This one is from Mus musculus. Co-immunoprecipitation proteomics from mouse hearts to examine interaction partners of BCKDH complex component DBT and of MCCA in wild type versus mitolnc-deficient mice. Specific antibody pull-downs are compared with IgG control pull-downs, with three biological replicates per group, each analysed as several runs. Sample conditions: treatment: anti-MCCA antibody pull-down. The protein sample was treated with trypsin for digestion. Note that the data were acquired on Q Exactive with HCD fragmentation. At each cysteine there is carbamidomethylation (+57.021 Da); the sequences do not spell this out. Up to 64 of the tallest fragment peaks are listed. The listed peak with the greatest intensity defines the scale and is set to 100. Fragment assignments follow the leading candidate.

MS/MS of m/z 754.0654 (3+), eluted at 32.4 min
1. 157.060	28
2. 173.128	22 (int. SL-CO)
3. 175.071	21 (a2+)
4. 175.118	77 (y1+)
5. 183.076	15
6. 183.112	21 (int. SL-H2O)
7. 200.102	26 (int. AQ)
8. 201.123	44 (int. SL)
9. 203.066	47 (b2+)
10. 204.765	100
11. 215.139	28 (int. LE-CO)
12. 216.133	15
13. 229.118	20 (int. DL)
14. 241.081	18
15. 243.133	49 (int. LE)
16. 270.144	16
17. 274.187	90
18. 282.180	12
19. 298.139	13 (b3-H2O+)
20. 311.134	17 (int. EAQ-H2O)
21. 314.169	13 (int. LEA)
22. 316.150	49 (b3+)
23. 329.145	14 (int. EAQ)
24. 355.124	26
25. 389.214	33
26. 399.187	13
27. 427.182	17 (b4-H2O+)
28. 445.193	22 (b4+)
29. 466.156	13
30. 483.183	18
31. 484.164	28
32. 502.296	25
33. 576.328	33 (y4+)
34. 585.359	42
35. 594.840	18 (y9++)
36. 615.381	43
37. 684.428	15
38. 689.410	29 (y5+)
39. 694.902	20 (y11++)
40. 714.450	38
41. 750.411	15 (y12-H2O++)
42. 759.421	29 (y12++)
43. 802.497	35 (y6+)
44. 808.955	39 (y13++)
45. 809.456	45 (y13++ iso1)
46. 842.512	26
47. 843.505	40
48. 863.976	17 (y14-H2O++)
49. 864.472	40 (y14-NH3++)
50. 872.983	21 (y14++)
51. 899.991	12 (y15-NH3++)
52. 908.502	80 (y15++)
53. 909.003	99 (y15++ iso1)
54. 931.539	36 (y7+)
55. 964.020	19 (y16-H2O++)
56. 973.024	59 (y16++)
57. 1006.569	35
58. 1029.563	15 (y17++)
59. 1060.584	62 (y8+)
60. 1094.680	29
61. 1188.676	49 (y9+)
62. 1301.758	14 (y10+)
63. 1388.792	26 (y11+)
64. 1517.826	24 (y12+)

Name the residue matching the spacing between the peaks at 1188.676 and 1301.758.
The gap equals 113.082 and corresponds to leucine or isoleucine (L/I), which has a residue mass of 113.084.

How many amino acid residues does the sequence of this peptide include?
Number of residues: 19.

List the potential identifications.
SDLEAQVESLKEELLCLKR
Reliability: 99%

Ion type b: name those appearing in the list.
b2, b3 and b4.